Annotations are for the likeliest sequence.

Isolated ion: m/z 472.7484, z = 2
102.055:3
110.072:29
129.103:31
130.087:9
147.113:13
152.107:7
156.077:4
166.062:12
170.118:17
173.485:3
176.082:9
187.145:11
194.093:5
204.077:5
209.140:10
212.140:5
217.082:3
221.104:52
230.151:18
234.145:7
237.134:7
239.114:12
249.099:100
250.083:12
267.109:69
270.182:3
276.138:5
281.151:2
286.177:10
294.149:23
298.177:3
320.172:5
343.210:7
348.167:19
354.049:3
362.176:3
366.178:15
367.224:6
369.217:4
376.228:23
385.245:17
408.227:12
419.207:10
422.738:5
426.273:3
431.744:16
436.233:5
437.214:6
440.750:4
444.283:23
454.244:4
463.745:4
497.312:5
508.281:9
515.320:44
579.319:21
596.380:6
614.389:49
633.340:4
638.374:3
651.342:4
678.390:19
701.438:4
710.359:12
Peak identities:
ion	m/z
y1 +K	147.113
y2 +M[Oxidation]	294.149
y3 +K[hydroxyisobutyryl]	508.281
y4 +A	579.319
y5 +V	678.390
y6++ +H	408.227
b2 +EH	267.109
b3 +V	366.178
b4 +A	437.214
b5 +K[hydroxyisobutyryl]	651.342
y1-H2O	129.103
y1-NH3	130.087
y2-CH4SO	230.151
y2-H2O	276.138
y3-CH4SO	444.283
y4-CH4SO	515.320
y5-CH4SO	614.389
y6-CH4SO++	376.228
b2-H2O	249.099
b3-H2O	348.167
b4-H2O	419.207
b5-H2O	633.340
a1	102.055
a2	239.114
p-CH4SO++	440.750
p-H2O++	463.745
int(HV-CO)	209.140
int(HV)	237.134
int(AK[hydroxyisobutyryl])	286.177
int(K[hydroxyisobutyryl]M[Oxidation])	362.176
int(VAK[hydroxyisobutyryl])	385.245
imm(H)	110.072
Ranking:
  EHVAK[hydroxyisobutyryl]M[Oxidation]K (highly likely, 90%)
Mods: hydroxyisobutyrylation on K5 and oxidation on M6 | Error: +2.7 ppm | Backbone bonds with an ion: 6 of 6 | Protein's organism: Mus musculus

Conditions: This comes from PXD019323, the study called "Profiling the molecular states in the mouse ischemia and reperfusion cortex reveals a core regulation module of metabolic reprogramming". Sample species: Mus musculus. Digestion: trypsin. These are HCD spectra acquired on Q Exactive Plus.